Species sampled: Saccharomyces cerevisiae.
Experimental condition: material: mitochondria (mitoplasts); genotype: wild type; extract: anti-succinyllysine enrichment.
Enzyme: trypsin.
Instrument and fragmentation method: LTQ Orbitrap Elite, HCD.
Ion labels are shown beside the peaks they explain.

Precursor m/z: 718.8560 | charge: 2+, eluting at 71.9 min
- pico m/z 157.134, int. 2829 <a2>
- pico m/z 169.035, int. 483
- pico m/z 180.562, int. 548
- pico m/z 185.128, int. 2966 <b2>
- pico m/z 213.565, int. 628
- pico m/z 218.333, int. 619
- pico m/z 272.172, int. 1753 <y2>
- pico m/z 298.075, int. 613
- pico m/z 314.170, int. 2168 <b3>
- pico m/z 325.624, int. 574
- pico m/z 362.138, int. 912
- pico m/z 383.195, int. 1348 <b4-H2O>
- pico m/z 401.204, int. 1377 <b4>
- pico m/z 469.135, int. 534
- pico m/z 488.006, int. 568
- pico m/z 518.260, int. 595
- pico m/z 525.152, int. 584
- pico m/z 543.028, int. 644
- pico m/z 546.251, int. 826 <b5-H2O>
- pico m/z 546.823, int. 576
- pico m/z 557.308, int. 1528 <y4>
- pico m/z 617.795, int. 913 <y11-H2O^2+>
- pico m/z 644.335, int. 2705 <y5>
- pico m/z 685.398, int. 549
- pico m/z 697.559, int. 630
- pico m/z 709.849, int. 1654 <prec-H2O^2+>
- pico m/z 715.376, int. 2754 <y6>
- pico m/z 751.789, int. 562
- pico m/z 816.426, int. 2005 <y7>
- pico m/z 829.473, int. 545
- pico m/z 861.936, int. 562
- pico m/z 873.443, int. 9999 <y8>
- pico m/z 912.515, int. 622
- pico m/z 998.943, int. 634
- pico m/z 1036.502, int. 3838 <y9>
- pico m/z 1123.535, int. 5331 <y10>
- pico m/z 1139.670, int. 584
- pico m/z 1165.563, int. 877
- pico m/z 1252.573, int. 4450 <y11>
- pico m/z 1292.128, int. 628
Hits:
#1 AIESYGTASGK[Succinyl]PR | confident
PTMs: succinylation on K11
Molecular formula: C61H97N17O23
Calculated monoisotopic mass: 1435.6943 Da
Precursor mass error: +2.2 ppm
Explained intensity: 77%
Bonds covered: 9 of 12
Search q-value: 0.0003
Protein: Peptidyl-prolyl cis-trans isomerase C, mitochondrial (CPR3, P25719)
Species: Saccharomyces cerevisiae
Order taken from the database: A1-I2, G10-K11, P12-R13